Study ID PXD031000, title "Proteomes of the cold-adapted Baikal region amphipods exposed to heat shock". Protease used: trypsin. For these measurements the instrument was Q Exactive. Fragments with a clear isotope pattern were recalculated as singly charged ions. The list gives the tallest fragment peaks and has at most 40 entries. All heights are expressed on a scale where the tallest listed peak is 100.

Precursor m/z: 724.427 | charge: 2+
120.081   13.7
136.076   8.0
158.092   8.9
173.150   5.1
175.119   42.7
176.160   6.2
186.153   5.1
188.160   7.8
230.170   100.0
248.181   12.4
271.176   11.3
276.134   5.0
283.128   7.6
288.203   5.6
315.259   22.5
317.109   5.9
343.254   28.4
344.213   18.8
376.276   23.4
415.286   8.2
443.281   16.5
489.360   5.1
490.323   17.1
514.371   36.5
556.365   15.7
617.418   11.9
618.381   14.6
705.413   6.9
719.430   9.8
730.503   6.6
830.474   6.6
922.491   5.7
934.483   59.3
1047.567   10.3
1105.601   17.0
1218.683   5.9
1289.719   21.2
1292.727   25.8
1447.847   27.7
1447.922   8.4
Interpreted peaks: y1 (175.12), y2 (288.20), y4 (514.37), y7 (830.47), y9 (1105.60), b1 (343.25), b2 (490.32), b3 (618.38), b4 (705.41), b6 (934.48), b7 (1047.57), y1-NH3 (158.09), y2-NH3 (271.18), a1 (315.26), prec (1447.85), FQ internal (276.13), SND internal (317.11), imm. F (120.08), tag ion (230.17)
Possible peptides:
- [+229.1629]-LFQSNDIILR 99%
PTMs: a TMT 6/10/11-plex tag on the N-terminus
Chemical formula: C63[13C]4H111N16[15N]O18
Calculated monoisotopic mass: 1446.8398 Da
Share of listed intensity explained: 65%
Bonds covered: 8 of 9
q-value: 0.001
Precursor neutral mass: 1446.839 Da
Order not fixed by the main ion series: N5-D6